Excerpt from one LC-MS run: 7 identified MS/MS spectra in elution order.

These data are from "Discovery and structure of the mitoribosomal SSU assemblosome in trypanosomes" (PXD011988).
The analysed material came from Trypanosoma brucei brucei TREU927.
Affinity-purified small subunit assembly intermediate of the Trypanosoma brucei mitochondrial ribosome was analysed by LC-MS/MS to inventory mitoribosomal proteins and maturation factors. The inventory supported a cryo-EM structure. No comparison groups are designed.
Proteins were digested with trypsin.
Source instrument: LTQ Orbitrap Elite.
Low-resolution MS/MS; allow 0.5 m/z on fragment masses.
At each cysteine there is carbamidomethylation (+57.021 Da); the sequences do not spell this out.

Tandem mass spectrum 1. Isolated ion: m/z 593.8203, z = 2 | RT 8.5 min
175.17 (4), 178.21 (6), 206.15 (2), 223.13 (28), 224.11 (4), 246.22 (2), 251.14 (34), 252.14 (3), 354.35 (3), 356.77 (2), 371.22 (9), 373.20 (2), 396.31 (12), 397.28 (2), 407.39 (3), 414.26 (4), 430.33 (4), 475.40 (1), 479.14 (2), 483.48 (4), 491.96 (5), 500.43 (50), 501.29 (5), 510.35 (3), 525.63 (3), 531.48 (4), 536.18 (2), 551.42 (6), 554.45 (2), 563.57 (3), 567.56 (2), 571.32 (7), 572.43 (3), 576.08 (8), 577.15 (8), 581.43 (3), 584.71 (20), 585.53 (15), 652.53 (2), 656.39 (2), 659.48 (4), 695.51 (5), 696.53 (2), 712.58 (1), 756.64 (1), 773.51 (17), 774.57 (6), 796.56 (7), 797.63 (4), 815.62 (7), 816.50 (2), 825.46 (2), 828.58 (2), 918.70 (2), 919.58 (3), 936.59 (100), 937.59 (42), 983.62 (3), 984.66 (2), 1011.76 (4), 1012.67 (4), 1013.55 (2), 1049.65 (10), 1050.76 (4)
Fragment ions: 175.17 y1 +R; 246.22 y2 +A; 430.33 y4 +AL; 531.48 y5 +T; 659.48 y6 +Q; 773.51 y7 +N; 936.59 y8 +Y; 1049.65 y9 +I; 251.14 b2 +HI; 414.26 b3 +Y; 656.39 b5 +NQ; 919.58 y8-NH3; 396.31 b3-H2O; 510.35 b4-H2O; 223.13 a2; 584.71 parent-H2O 2+; 774.57 y7 M+1; 937.59 y8 M+1; 1050.76 y9 M+1
Peptide call: HIYNQTALAR
Estimated confidence: confident, 99%
Mods: none; Molecular formula: C52H83N17O15; Bonds covered: 8 of 9; Protein match: Pentacotripeptide-repeat region of PRORP domain-containing protein (Tb08.4A8.560, Q57UW6); Position in protein: 106-115

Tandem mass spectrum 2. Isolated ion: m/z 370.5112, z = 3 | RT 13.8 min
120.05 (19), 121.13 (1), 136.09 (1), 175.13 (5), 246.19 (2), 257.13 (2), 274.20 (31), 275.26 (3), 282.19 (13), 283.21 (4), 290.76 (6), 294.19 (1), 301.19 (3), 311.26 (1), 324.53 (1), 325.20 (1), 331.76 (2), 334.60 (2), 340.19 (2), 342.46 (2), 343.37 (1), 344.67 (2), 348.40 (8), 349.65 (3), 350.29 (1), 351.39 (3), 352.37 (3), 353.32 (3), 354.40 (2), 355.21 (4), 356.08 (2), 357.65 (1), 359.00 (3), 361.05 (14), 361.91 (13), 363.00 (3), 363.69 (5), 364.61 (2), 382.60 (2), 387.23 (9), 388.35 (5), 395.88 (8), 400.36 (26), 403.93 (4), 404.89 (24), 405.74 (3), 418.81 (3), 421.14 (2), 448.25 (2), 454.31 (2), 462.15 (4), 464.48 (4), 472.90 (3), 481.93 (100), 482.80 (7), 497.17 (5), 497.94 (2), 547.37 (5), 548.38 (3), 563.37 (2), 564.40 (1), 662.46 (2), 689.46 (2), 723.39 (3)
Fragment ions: 175.13 y1 +R; 274.20 y2 +V; 387.23 y3 +L; 547.37 y4 +C; 662.46 y5 +D; 331.76 y5 2+; 400.36 y6 2+ +H; 481.93 y7 2+ +Y; 448.25 b3 +FYH; 563.37 b4 +D; 282.19 b4 2+; 723.39 b5 +C; 418.81 b6 2+ +L; 120.05 immonium F
Peptide call: FYHDCLVR
Estimated confidence: confident, 99%
Mods: only the fixed ones; Molecular formula: C50H72N14O13S; Bonds covered: 7 of 7; Protein match: Uncharacterized protein (Tb10.26.0050, Q389F9); Position in protein: 173-180

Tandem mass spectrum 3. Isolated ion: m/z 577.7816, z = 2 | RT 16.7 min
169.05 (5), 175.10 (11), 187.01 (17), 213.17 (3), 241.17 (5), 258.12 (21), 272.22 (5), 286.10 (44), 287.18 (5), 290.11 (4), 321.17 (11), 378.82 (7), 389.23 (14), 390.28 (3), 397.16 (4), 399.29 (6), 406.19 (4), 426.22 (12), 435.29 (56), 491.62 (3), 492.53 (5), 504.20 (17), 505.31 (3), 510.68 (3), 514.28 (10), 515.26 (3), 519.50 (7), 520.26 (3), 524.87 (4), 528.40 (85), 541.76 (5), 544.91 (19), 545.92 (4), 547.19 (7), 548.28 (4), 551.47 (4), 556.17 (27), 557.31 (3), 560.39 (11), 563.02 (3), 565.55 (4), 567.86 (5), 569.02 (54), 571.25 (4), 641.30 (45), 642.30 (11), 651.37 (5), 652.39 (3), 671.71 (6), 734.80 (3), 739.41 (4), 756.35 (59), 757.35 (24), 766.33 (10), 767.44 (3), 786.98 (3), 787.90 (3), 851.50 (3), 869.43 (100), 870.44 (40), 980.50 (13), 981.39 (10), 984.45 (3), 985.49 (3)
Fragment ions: 175.10 y1 +R; 290.11 y2 +D; 389.23 y3 +V; 504.20 y4 +D; 641.30 y5 +H; 321.17 y5 2+; 756.35 y6 +D; 378.82 y6 2+; 869.43 y7 +L; 435.29 y7 2+; 528.40 y8 2+ +W; 286.10 b2 +VW; 399.29 b3 +L; 514.28 b4 +D; 651.37 b5 +H; 766.33 b6 +D; 980.50 b8 +VD; 272.22 y2-H2O; 851.50 y7-H2O; 426.22 y7-H2O 2+; 258.12 a2; 569.02 parent-H2O 2+; 390.28 y3 M+1; 505.31 y4 M+1; 515.26 b4 M+1; 642.30 y5 M+1; 652.39 b5 M+1; 757.35 y6 M+1; 767.44 b6 M+1; 870.44 y7 M+1; 981.39 b8 M+1
Peptide call: VWLDHDVDR
Estimated confidence: confident, 99%
Mods: none; Molecular formula: C51H75N15O16; Bonds covered: 8 of 8; Protein match: Uncharacterized protein (30M24.380, Q586P5); Position in protein: 137-145

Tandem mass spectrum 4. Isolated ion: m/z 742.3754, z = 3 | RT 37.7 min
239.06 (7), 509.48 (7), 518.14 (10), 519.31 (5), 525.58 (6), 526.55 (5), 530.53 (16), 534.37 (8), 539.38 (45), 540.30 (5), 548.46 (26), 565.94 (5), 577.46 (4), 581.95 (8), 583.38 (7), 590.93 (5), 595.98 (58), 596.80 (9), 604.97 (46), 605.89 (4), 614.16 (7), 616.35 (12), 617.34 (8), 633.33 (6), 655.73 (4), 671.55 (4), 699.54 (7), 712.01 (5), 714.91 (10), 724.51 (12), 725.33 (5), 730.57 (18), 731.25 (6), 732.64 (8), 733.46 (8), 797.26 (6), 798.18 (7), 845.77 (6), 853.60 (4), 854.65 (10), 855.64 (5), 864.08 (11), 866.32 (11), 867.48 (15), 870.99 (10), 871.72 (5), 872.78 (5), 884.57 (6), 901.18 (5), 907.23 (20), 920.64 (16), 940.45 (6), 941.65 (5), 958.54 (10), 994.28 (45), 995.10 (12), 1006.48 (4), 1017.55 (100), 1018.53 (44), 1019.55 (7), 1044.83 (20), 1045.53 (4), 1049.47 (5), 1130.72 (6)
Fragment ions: 518.14 y5; 633.33 y6 +D; 1017.55 y10; 509.48 y10 2+; 1130.72 y11 +L; 565.94 y11 2+; 870.99 y17 2+; 994.28 y19 2+ +FV; 1044.83 y20 2+ +T; 239.06 b2 +HT; 958.54 b9; 548.46 b10 2+ +H; 604.97 b11 2+ +L; 854.65 b16 2+; 616.35 y6-NH3; 940.45 b9-H2O; 539.38 b10-H2O 2+; 595.98 b11-H2O 2+; 920.64 y18 2+ or y9; 1018.53 y10 M+1
Peptide call: HTFVFPAASHLPSSIDAASNR
Estimated confidence: confident, 99%
Mods: none; Molecular formula: C99H149N29O30; Bonds covered: 8 of 20; Protein match: Uncharacterized protein (Tb03.1J15.780, Q57XV1); Position in protein: 670-690

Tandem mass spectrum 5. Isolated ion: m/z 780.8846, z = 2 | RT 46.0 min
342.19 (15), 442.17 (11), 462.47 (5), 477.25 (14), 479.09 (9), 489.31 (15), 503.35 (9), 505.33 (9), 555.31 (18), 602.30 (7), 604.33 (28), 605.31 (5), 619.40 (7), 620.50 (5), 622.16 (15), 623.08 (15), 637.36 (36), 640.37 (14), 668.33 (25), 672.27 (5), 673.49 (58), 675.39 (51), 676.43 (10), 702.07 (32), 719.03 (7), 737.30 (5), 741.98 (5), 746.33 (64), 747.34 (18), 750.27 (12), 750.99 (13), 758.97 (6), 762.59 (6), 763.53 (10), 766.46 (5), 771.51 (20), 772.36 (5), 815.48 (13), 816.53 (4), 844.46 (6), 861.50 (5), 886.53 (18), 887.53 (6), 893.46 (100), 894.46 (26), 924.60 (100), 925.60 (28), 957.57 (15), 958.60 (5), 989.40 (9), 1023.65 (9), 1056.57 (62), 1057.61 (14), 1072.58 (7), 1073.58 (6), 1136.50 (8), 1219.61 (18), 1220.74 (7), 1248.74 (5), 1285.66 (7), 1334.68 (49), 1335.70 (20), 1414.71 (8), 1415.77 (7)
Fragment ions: 489.31 y4; 604.33 y5 +D; 675.39 y6 +A; 746.33 y7 +A; 893.46 y8 +F; 1056.57 y9 +Y; 1219.61 y10 +Y; 1334.68 y11 +D; 342.19 b3 +LID; 505.33 b4 +Y; 668.33 b5 +Y; 815.48 b6 +F; 886.53 b7 +A; 957.57 b8 +A; 1072.58 b9 +D; 1285.66 b11 +NV; 1414.71 b12 +E; 477.25 a4; 640.37 a5; 605.31 y5 M+1; 676.43 y6 M+1; 747.34 y7 M+1; 816.53 b6 M+1; 887.53 b7 M+1; 894.46 y8 M+1; 958.60 b8 M+1; 1057.61 y9 M+1; 1073.58 b9 M+1; 1220.74 y10 M+1; 1335.70 y11 M+1; 1415.77 b12 M+1
Peptide call: LIDYYFAADNVEK
Estimated confidence: confident, 99%
Mods: none; Molecular formula: C73H105N15O23; Bonds covered: 10 of 12; Protein match: Uncharacterized protein (Tb10.70.5900, Q38C50); Position in protein: 299-311

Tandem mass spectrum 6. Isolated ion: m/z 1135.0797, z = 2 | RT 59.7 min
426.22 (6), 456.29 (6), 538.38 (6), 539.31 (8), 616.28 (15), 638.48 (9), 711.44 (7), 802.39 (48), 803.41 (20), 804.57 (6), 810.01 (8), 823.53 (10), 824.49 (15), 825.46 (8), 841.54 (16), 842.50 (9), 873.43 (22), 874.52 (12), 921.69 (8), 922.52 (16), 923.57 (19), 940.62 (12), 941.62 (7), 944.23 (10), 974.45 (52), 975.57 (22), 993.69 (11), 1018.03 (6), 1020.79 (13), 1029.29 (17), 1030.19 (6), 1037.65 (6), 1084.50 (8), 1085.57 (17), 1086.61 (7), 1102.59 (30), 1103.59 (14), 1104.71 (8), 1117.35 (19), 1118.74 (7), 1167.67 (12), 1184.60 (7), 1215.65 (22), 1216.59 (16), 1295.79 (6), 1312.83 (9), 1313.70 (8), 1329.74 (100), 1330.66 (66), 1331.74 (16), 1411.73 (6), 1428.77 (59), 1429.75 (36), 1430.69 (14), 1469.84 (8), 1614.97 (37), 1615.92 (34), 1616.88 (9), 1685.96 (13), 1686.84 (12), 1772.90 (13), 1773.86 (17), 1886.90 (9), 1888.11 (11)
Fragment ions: 456.29 y4; 616.28 y5 +C; 802.39 y6 +W; 873.43 y7 +A; 974.45 y8 +T; 1102.59 y9 +Q; 1215.65 y10 +L; 1329.74 y11 +N; 1428.77 y12 +V; 1614.97 y13 +W; 1685.96 y14 +A; 1772.90 y15 +S; 1886.90 y16 +N; 944.23 y16 2+; 993.69 y17 2+ +V; 1029.29 y18 2+ +A; 841.54 b8; 940.62 b9 +V; 1167.67 b11 +NL; 1295.79 b12 +Q; 1084.50 y9-H2O; 1411.73 y12-NH3; 638.48 b7-NH3; 823.53 b8-H2O; 824.49 b8-NH3; 922.52 b9-H2O; 923.57 b9-NH3; 1037.65 b10-NH3; 1085.57 y9-NH3 or y19 2+; 803.41 y6 M+1; 825.46 b8-NH3 M+1; 842.50 b8 M+1; 874.52 y7 M+1; 941.62 b9 M+1; 975.57 y8 M+1; 1103.59 y9 M+1; 1216.59 y10 M+1; 1330.66 y11 M+1; 1429.75 y12 M+1; 1615.92 y13 M+1; 1686.84 y14 M+1; 1773.86 y15 M+1
Peptide call: VLAVNSAWVNLQTAWCTHAK
Estimated confidence: confident, 99%
Mods: only the fixed ones; Molecular formula: C102H157N29O28S; Bonds covered: 15 of 19; Protein match: RESC1/2 CYTH-like domain-containing protein (Tb07.22O10.680, Q57XL7); Position in protein: 315-334

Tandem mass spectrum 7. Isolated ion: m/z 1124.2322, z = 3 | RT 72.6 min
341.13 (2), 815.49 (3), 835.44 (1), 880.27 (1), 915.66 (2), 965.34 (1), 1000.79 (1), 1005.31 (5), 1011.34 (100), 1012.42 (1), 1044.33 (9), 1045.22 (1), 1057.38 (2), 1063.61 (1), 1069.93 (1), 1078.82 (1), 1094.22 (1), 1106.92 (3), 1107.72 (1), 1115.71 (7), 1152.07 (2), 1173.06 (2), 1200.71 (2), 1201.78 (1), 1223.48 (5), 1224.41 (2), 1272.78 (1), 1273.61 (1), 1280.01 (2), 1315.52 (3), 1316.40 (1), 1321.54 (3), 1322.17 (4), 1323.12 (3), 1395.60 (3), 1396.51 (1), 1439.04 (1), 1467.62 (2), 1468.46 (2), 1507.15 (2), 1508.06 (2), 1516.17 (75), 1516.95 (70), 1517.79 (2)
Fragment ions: 1223.48 y24 2+; 1315.52 y26 2+ +AL; 1395.60 y27 2+ +C; 1467.62 y29 2+ +GS; 1516.17 y30 2+ +P; 1044.33 y31 3+ +V; 341.13 b4
Peptide call: VAAVPGSCALTCALAVAGVTTSLHEVSATADTNR
Estimated confidence: fairly confident, 90%
Mods: only the fixed ones; Molecular formula: C140H236N42O50S2; Bonds covered: 6 of 33; Protein match: Tetrapyrrole methylase domain-containing protein (Tb09.211.3170, Q38DI8); Position in protein: 181-214